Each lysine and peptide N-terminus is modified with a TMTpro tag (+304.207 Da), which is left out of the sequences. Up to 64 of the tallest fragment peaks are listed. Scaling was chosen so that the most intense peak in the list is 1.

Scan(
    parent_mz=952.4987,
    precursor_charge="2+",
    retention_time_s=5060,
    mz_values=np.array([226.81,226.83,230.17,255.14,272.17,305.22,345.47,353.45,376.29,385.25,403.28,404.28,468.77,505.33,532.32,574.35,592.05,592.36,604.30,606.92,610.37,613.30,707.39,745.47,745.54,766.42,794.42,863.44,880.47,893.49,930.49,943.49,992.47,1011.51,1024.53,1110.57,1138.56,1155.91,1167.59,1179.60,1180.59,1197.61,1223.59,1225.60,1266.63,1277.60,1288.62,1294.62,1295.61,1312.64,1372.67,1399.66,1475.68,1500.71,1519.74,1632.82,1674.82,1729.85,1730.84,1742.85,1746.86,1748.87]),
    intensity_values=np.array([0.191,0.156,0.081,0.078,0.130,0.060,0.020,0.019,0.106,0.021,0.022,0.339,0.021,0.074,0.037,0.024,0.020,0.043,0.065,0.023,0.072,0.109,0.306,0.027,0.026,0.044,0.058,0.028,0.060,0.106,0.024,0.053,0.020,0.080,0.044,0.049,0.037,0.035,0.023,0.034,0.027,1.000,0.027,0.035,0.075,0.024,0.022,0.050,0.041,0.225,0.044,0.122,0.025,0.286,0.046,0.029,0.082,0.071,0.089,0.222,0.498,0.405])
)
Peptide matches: {"VTSN(deam)SVMNSFFIPR": "99%"}
Modified residues: deamidation on N4
Precursor error: -0.3 ppm
Intensity explained: 60%
Bond coverage: 12 of 13
Observed mass: 1902.983 Da
Residues the ladder does not order: P13-R14
Fragment ions:
  255.14 y2-NH3
  272.17 y2
  305.22 whole tag
  376.29 a1
  385.25 y3
  404.28 b1
  505.33 b2
  532.32 y4
  574.35 b3-H2O
  592.36 b3
  707.39 b4
  766.42 y6
  794.42 b5
  863.44 y7-NH3
  880.47 y7
  893.49 b6
  943.49 prec-H2O²⁺
  1011.51 y8
  1024.53 b7
  1110.57 y9
  1138.56 b8
  1179.60 y10-H2O
  1180.59 y10-NH3
  1197.61 y10
  1225.60 b9
  1294.62 y11-H2O
  1295.61 y11-NH3
  1312.64 y11
  1372.67 b10
  1399.66 y12
  1500.71 y13
  1519.74 b11
  1632.82 b12

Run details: Protease: trypsin. The measurements were made on Orbitrap Fusion Lumos.